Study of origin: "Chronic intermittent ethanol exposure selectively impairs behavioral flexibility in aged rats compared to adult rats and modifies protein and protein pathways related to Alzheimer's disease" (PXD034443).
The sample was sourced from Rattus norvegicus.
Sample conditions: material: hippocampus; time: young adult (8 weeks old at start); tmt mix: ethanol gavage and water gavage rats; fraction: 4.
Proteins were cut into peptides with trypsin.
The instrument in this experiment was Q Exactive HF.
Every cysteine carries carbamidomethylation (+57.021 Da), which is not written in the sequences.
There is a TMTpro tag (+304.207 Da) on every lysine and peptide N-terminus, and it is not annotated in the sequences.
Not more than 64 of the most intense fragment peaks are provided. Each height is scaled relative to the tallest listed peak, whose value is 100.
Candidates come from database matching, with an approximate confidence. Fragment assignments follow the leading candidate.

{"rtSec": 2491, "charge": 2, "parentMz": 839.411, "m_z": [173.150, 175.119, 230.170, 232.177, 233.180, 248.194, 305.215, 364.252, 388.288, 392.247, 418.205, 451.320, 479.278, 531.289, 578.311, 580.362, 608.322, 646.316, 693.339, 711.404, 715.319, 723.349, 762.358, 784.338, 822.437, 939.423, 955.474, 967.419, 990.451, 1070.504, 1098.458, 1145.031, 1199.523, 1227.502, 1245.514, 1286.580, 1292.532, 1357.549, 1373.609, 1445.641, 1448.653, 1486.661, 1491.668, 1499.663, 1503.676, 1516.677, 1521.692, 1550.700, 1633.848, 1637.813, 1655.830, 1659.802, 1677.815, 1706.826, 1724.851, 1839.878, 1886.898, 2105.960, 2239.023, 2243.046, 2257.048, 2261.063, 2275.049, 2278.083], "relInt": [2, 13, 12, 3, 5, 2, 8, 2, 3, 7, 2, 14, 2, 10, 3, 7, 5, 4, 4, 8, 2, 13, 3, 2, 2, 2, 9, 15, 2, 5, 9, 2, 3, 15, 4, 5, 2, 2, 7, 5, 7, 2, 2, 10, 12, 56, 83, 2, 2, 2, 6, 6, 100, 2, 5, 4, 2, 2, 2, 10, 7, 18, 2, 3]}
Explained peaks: 451.320 is y1 +K; 580.362 is y2 +E; 711.404 is y3 +M; 955.474 is y5 +DE; 1070.504 is y6 +D; 1286.580 is y8 +SE; 392.247 is b1 +S; 479.278 is b2 +S; 608.322 is b3 +E; 723.349 is b4 +D; 967.419 is b6 +DE; 1098.458 is b7 +M; 1227.502 is b8 +E; 822.437 is y4-H2O; 364.252 is a1; 939.423 is a6; 1677.815 is parent; 305.215 is whole tag
Best candidate: SSEDDEMEK
Confidence: 0.99
Molecular formula: C56[13C]14H114N12[15N]4O28S | Calculated mass: 1676.8060 Da | Matched intensity: 40% | Protein match: Interactor protein for cytohesin exchange factors 1 (Ipcef1, Q80VL0) | Order not fixed by the main ion series: D5-E6